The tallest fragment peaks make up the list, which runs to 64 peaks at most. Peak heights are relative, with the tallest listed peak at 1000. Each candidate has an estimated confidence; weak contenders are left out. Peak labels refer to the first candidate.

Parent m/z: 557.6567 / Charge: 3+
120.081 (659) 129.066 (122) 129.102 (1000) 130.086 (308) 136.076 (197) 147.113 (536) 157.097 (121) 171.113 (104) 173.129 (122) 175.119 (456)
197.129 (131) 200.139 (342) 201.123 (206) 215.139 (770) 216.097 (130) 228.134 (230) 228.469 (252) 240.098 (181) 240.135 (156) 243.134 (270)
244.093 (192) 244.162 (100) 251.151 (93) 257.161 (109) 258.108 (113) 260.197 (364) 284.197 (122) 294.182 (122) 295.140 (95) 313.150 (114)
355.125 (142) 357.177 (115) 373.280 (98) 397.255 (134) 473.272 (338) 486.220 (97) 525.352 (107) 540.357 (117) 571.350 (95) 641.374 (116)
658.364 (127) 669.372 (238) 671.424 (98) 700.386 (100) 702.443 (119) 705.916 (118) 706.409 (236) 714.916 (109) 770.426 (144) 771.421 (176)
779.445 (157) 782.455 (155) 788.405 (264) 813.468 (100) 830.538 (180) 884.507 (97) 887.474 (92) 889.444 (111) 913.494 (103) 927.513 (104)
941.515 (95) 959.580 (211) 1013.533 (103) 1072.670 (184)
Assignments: [(147.113, "y1"), (260.197, "y2"), (373.280, "y3"), (702.443, "y6"), (830.538, "y7"), (959.580, "y8"), (1072.670, "y9"), (714.916, "y12++"), (779.445, "y13++"), (243.134, "b2"), (486.220, "b4"), (129.102, "y1-H2O"), (130.086, "y1-NH3"), (705.916, "y12-H2O++"), (706.409, "y12-NH3++"), (770.426, "y13-H2O++"), (215.139, "a2"), (357.177, "internal-QDI")]
Leading candidate: LEQDILEKESIILK - 0.99
Modified residues: none | Elemental formula: C75H131N17O25 | Calculated mass: 1669.9502 Da | Mass error: -1.2 ppm | Intensity explained: 40% | Organism: Homo sapiens | Neutral mass: 1669.948 Da | Residues whose order the peaks leave open: Q3-D4, E9-I11
Apparently also in the isolation window: RGDINLLMLGDPGTAK [z=3] - y5 473.272, b6 669.372, b7 782.455, y9 889.444, b8 913.494

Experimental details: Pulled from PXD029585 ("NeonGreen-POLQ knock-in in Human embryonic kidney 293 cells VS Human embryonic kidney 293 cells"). The biological material was derived from Homo sapiens. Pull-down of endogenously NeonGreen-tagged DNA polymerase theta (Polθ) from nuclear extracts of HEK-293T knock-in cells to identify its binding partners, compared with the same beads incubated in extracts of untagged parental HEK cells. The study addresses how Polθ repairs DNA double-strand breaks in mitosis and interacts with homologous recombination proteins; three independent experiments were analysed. Sample conditions: strain: HEK-293T; material: nuclear extract; extract: mNeonGreen-Trap immunoprecipitation. Peptides were produced with trypsin as the protease. Precursors were fragmented using HCD; instrument: Orbitrap Exploris 480.